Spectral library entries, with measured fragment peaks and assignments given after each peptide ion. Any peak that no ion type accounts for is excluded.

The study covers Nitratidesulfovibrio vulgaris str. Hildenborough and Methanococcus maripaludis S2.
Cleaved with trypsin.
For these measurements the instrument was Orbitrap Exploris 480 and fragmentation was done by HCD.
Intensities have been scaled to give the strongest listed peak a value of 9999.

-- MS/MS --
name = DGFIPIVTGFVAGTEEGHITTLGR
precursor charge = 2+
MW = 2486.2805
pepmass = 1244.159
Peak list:
320.125: 9999 = b3
1028.056: 8514 = y20^2
1341.676: 5498 = y13
1270.641: 4454 = y12
120.081: 4133 = imm(F)
1745.902: 3130 = y17
310.213: 2823 = internal PIV
1440.754: 2621 = y14
547.321: 2504 = y5
433.210: 2311 = b4
1644.838: 2298 = y16
211.145: 2123 = internal IP
183.150: 1911 = internal IP-CO
714.420: 1906 = a7
530.261: 1888 = b5
2055.087: 1855 = y20
854.487: 1767 = y8
615.354: 1713 = internal PIVTGF
1019.551: 1469 = y20-NH3^2
232.142: 1461 = y2
1235.634: 1347 = parent-NH3^2
742.414: 1331 = b7
411.262: 1296 = internal PIVT
1844.964: 1257 = y18
1112.565: 1205 = y10
922.980: 1170 = y18^2
983.541: 1167 = y9
1213.611: 1089 = y11
660.400: 1063 = y6
405.213: 942 = a4
Confidence: very strong